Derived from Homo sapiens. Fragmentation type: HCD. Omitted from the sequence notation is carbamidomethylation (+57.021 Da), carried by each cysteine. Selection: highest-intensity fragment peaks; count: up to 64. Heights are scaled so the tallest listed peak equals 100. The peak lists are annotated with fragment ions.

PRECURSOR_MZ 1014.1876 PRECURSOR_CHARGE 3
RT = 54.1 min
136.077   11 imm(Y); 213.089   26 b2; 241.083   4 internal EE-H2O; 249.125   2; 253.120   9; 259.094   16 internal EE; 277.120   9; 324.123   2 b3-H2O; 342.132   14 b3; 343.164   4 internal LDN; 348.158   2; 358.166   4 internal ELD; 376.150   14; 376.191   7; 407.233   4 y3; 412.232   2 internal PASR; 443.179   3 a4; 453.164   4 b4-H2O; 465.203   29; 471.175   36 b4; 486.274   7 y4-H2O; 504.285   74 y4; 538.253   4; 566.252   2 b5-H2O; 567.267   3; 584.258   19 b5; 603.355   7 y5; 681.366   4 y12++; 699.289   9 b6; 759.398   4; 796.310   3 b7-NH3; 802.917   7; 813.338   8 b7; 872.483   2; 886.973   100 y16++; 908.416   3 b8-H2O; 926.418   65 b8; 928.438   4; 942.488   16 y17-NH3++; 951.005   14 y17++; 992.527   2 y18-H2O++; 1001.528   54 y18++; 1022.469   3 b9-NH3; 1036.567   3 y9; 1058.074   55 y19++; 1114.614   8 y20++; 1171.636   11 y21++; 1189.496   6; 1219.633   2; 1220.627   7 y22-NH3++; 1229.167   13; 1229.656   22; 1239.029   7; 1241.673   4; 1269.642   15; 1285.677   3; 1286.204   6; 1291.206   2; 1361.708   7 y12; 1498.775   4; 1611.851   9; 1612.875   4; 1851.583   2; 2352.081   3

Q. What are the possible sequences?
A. (pyro)-QTEELDNLLTQPASRPPMPAHQVPPYK
Estimated probability: 0.99

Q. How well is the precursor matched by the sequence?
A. +9.4 ppm, based on a calculated m/z of 1014.1781.

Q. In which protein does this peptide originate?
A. Spermatogenesis-associated protein 13 (SPATA13, Q96N96), residues 38 to 64.

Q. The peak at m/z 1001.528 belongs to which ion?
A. Peak m/z 1001.528 -> y18++: the last 18 residues (TQPASRPPMPAHQVPPYK), charge 2+.

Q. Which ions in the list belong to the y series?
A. y3, y4, y5, y9, y12, y16, y17, y18, y19, y20 and y21.